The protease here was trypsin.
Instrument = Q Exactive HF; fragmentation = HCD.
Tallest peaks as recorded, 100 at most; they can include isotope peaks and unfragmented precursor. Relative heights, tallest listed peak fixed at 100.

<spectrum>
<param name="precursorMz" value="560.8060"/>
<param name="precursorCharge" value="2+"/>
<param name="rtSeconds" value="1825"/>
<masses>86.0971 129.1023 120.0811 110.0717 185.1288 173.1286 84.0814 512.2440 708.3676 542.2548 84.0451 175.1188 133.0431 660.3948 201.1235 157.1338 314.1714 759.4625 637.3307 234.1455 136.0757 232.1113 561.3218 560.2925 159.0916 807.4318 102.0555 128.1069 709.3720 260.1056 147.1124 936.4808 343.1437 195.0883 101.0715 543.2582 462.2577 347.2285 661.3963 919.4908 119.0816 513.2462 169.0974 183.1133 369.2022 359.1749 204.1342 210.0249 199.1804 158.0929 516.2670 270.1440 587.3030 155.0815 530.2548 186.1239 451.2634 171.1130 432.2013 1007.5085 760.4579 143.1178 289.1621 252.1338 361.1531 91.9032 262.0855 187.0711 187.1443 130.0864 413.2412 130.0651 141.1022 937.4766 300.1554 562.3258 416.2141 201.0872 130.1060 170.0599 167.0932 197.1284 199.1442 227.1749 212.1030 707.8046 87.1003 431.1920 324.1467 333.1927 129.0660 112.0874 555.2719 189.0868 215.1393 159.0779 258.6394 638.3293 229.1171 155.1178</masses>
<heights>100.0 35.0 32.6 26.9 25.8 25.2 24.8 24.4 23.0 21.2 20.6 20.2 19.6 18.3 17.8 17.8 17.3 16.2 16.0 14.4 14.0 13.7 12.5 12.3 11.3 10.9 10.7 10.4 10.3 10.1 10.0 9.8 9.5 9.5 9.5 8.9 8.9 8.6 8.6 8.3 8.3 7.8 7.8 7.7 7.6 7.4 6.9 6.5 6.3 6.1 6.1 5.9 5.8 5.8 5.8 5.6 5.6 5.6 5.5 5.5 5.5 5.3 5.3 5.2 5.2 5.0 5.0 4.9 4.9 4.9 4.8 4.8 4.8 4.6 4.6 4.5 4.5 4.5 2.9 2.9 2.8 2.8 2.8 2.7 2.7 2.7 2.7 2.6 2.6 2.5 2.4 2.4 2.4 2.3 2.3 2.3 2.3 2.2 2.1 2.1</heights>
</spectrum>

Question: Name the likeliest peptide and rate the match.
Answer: LAEVAGEYLR, highly likely, 95%

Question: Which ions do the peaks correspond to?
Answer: 175.1188 = y1 +R | 451.2634 = y3 +YL | 637.3307 = y5 +GE | 708.3676 = y6 +A | 807.4318 = y7 +V | 936.4808 = y8 +E | 1007.5085 = y9 +A | 185.1288 = b2 +LA | 314.1714 = b3 +E | 413.2412 = b4 +V | 158.0929 = y1-17 | 157.1338 = a2 | 300.1554 = internal AEV | 84.0451 = imm. E-18 | 86.0971 = imm. L/I | 102.0555 = imm. E | 112.0874 = imm. R-17 | 136.0757 = imm. Y | 87.1003 = imm. L/I isotope | 638.3293 = y5 isotope | 709.3720 = y6 isotope | 937.4766 = y8 isotope

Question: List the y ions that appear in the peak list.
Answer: y1, y3, y5, y6, y7, y8 and y9.

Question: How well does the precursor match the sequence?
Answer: Calculated m/z: 560.8035; error: +4.5 ppm.

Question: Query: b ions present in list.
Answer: b2, b3 and b4.

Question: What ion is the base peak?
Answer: m/z 86.0971: imm. L/I, the immonium ion of leucine or isoleucine.